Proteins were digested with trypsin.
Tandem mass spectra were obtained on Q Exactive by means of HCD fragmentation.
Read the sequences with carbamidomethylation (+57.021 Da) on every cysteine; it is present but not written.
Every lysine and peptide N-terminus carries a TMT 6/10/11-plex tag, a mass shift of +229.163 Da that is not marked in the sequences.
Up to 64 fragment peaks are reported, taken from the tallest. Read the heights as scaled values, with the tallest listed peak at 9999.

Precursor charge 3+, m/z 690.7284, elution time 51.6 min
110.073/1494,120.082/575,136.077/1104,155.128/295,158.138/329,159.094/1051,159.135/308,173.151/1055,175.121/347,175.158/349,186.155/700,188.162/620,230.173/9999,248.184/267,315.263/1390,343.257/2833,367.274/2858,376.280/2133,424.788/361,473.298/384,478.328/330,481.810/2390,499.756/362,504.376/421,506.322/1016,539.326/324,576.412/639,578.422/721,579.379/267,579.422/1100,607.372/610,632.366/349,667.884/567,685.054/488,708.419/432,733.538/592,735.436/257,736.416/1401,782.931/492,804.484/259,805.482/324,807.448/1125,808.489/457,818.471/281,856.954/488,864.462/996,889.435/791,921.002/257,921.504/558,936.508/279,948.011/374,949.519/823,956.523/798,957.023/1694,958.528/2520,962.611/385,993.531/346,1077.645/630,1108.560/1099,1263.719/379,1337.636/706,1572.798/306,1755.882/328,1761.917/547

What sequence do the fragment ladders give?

Neutral mass 2069.163 Da (precursor m/z 690.7284, 3+).

The y series goes from the C-terminus, and its starting value is water plus a proton (19.018):
y1 376.280: +357.262 = K(+229.16)
y2 733.538: +357.258 = K(+229.16)
y4 962.611: +229.073 = tentatively D + N, order unknown
y5 1077.645: +115.034 = D
y6 1263.719: +186.074 = W
From the final y ion to the whole peptide (MH+): 806.45 = an unread stretch

b ladder, starting at 1.007 for a proton, read from the N-terminus:
b1 343.257: +342.250 = L/I with the terminal +229.16
b2 506.322: +163.065 = Y
b3 607.372: +101.050 = T
b4 736.416: +129.044 = E
b5 807.448: +71.032 = A
b6 993.531: +186.083 = W
b7 1108.560: +115.029 = D
b9 1337.636: +229.076 = tentatively D + N, order unknown
MH+ less water exceeds the last b ion by 714.52, corresponding to tentatively K(+229.16) + K(+229.16)

Putting the steps together: LYTEAWD(229.076 Da)KK. This is not a full sequence. L is written for L/I.

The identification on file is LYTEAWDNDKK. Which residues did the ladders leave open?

Gap 229.076 -> ND (229.070)
Total: 2069.140 Da calculated, 2069.163 Da from the precursor.

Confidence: firm
Labelled peaks: 136.077 Y immonium; 159.094 W immonium; 230.173 tag ion; 315.263 a1; 343.257 b1; 367.274 y2(2+); 376.280 y1; 424.788 y3(2+); 473.298 y4-NH3(2+); 478.328 a2; 481.810 y4(2+); 506.322 b2; 539.326 y5(2+); 579.379 a3; 607.372 b3; 632.366 y6(2+); 667.884 y7(2+); 685.054 prec-NH3(3+); 708.419 a4; 733.538 y2; 736.416 b4; 782.931 y9(2+); 807.448 b5; 864.462 y10(2+); 962.611 y4; 993.531 b6; 1077.645 y5; 1108.560 b7; 1263.719 y6; 1337.636 b9